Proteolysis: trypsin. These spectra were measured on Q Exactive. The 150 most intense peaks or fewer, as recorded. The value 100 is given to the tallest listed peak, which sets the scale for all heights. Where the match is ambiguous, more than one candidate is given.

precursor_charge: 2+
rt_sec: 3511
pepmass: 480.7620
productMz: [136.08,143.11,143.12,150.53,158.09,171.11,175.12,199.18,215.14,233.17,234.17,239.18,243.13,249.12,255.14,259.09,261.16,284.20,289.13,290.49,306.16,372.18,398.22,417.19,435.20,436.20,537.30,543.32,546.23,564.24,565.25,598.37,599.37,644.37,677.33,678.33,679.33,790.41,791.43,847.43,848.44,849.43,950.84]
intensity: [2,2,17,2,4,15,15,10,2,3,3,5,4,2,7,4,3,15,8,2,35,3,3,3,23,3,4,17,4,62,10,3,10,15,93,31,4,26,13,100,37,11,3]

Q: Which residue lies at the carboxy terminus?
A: Residue: arginine (R).

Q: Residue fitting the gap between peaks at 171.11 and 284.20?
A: The distance between the peaks is 113.09, which fits the residue mass of leucine or isoleucine (L/I), 113.08.

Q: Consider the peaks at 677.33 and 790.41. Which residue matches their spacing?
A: The two peaks differ by 113.08; this matches leucine or isoleucine (L/I), residue mass 113.08.

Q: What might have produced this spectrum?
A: {"LGLLEEMR": "99%"}

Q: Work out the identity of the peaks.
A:
a2: 143.12
y1-NH3: 158.09
b2: 171.11
y1: 175.12
int. LE-CO: 215.14
int. LE: 243.13
int. EE: 259.09
b3: 284.20
y2-NH3: 289.13
y2: 306.16
int. LEE: 372.18
y3-H2O: 417.19
y3: 435.20
y3 M+1: 436.20
y4-H2O: 546.23
y4: 564.24
y4 M+1: 565.25
y5: 677.33
y5 M+1: 678.33
y5 M+2: 679.33
y6: 790.41
y7: 847.43
y7 M+1: 848.44
y7 M+2: 849.43